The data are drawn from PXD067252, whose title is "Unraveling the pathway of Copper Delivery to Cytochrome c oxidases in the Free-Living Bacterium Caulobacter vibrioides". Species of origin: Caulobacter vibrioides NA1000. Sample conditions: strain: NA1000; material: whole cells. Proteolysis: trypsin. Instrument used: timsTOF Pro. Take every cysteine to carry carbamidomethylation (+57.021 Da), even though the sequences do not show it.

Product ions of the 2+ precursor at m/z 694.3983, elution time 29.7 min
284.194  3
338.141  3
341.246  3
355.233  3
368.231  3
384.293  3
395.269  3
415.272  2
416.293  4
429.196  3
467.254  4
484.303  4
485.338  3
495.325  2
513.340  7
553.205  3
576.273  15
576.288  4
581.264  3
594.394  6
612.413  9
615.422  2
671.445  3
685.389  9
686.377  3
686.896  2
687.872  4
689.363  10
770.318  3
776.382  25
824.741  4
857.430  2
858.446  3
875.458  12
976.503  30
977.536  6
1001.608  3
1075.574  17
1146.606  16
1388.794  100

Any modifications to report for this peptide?
Nope.

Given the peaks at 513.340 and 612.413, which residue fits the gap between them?
They sit 99.073 apart, and that matches valine (V) (residue mass 99.068).

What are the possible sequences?
1) KLAVTVSLGESGAR (99%)

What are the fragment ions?
284.194: int(LAV) | 395.269: b4-NH3 | 495.325: b5-H2O | 513.340: b5 | 576.273: y6 | 594.394: b6-H2O | 612.413: b6 | 685.389: p-H2O²⁺ | 689.363: y7 | 776.382: y8 | 858.446: y9-NH3 | 875.458: y9 | 976.503: y10 | 1075.574: y11 | 1146.606: y12